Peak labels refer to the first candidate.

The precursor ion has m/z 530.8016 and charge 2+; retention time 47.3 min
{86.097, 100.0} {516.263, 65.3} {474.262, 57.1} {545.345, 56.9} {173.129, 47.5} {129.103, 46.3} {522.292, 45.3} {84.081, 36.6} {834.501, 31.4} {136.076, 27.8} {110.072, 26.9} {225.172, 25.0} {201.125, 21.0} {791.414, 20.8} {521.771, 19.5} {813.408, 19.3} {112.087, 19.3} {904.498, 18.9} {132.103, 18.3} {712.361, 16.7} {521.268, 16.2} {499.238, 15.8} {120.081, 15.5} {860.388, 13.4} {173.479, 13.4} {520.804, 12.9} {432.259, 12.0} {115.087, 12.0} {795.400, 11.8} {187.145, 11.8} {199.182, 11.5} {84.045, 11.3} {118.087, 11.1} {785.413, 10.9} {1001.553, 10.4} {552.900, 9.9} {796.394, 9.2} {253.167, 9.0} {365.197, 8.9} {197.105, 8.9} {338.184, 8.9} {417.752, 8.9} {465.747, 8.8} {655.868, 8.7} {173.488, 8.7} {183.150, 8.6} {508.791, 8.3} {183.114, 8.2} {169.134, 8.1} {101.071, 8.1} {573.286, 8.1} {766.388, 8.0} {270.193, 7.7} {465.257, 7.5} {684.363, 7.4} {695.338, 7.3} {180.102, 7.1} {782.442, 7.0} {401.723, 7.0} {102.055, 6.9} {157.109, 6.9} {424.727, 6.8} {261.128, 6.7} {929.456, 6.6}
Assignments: imm(L/I) 86.097, b4 516.263, y5 545.345, parent-NH3^2 522.292, y7 791.414, b7-NH3 813.408, imm(R-NH3) 112.087, y8 904.498, y1 132.103, b6-NH3 712.361, b4-NH3 499.238, b2-NH3 253.167, b6^2 365.197, b5 573.286, b2 270.193, b8^2 465.257
ID: RLMDGRTVL, probability 0.99
Modified residues: none
Elemental formula: C44H81N15O13S
Calculated monoisotopic mass: 1059.5859 Da
Error: +2.6 ppm
Explained intensity: 38%
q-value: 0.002
Protein: ATP-binding cassette sub-family B member 10, mitochondrial (ABCB10, Q9NRK6)
Protein positions: 678-686
Species: Homo sapiens

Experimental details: Organism: Homo sapiens. Conditions of this sample: run type: fraction series; strain: SK-N-MC expressing HLA-A*02:01; material: cells; health: Ewing sarcoma; treatment: interferon gamma; dose: 100 IU/mL; time: 24 h; extract: HLA class I peptides (bb7.2 immunoprecipitation); fraction: 8. Enzyme field: none; sample not digested. Acquisition: HCD on Orbitrap Fusion.